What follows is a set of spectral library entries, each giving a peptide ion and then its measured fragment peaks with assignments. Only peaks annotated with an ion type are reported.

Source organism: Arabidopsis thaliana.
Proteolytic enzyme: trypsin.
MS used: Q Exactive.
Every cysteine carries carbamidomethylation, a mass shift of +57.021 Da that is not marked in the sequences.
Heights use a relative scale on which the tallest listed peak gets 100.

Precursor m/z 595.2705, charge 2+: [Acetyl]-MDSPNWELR
[84.045] 14 "immonium E-H2O"
[86.097] 100 "immonium L/I"
[87.056] 4 "immonium N"
[88.040] 6 "immonium D"
[102.055] 5 "immonium E"
[104.053] 37 "immonium M"
[112.087] 3 "immonium R-NH3"
[146.063] 39 "a1"
[158.092] 7 "y1-NH3"
[159.091] 11 "immonium W"
[174.058] 35 "b1"
[175.119] 39 "y1"
[212.103] 13 "internal PN"
[288.203] 34 "y2"
[289.085] 16 "b2"
[407.710] 4 "y6(2+)"
[417.247] 4 "y3"
[603.324] 13 "y4"
[700.341] 3 "y5-NH3"
[717.366] 15 "y5"
[814.417] 30 "y6"
[884.414] 3 "y7-NH3"
[901.454] 12 "y7"
[1016.479] 11 "y8"
Probability correct: 0.99

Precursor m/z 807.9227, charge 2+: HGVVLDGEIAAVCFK
[120.081] 47 "immonium F"
[129.102] 45 "y1-H2O"
[130.087] 10 "y1-NH3"
[133.044] 7 "immonium C(cam)"
[147.113] 25 "y1"
[167.093] 7 "a2"
[195.088] 100 "b2"
[256.167] 3 "internal GVV"
[276.145] 48 "b3-H2O"
[302.098] 6 "internal DGE"
[365.231] 7 "a4"
[393.225] 39 "b4"
[454.214] 63 "y3"
[460.746] 3 "b9(2+)"
[496.262] 6 "b10(2+)"
[506.307] 12 "b5"
[553.279] 20 "y4"
[621.342] 17 "b6"
[624.319] 17 "y5"
[695.351] 12 "y6"
[920.483] 10 "b9"
[991.523] 13 "b10"
[994.503] 11 "y9"
[1062.543] 50 "b11"
[1109.526] 3 "y10"
[1205.569] 17 "y11-NH3"
[1222.611] 10 "y11"
[1321.674] 6 "b13"
Probability correct: 0.99

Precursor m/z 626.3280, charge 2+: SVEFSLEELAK
[102.055] 8 "immonium E"
[120.081] 21 "immonium F"
[129.102] 29 "y1-H2O"
[130.087] 7 "y1-NH3"
[147.113] 9 "y1"
[159.113] 100 "a2"
[187.108] 28 "b2"
[201.123] 5 "y2-NH3"
[215.138] 3 "internal LE-CO"
[218.150] 6 "y2"
[235.107] 1 "internal FS"
[243.133] 6 "internal LE"
[259.090] 3 "internal EE"
[316.152] 3 "b3"
[330.165] 2 "internal SLE"
[331.232] 5 "y3"
[372.177] 6 "internal LEE"
[459.212] 6 "internal SLEE"
[460.276] 5 "y4"
[589.324] 7 "y5"
[702.405] 3 "y6"
[789.433] 9 "y7"
[936.505] 3 "y8"
[1065.542] 3 "y9"
Probability correct: 0.99